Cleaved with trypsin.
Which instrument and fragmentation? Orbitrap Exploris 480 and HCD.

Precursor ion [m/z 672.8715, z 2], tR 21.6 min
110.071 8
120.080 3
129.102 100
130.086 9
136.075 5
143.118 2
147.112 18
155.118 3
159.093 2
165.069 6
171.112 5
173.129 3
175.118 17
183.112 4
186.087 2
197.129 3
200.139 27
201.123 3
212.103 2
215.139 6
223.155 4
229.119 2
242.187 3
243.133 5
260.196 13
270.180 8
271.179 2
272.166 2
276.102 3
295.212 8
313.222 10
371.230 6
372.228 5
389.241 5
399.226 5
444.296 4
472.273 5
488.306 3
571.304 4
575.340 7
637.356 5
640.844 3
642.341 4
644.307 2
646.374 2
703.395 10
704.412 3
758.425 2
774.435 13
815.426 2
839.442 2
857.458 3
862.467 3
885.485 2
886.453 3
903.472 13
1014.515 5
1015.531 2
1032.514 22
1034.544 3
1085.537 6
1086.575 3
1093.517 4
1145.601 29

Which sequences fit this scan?
- AKLEEAGASVELK (secure)

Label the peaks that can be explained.
ion	m/z
y1-18	129.102
y1-17	130.086
y1	147.112
b2-17	183.112
b2	200.139
VE-28 internal	201.123
LE-28 internal	215.139
VE internal	229.119
y2-18	242.187
LE internal	243.133
y2	260.196
b3-18	295.212
b3	313.222
y3-18	371.230
y3	389.241
y4	488.306
b5	571.304
y5	575.340
y12(2+)	637.356
b6	642.341
y6	646.374
y7	703.395
y8	774.435
y9-17	886.453
y9	903.472
y10-18	1014.515
y10	1032.514
b11	1085.537
y11	1145.601

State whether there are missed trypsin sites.
Missed cleavage count: 1; located after K2.

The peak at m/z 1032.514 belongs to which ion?
Ion y10 is the peak at m/z 1032.514: the last 10 residues (EEAGASVELK), charge 1+.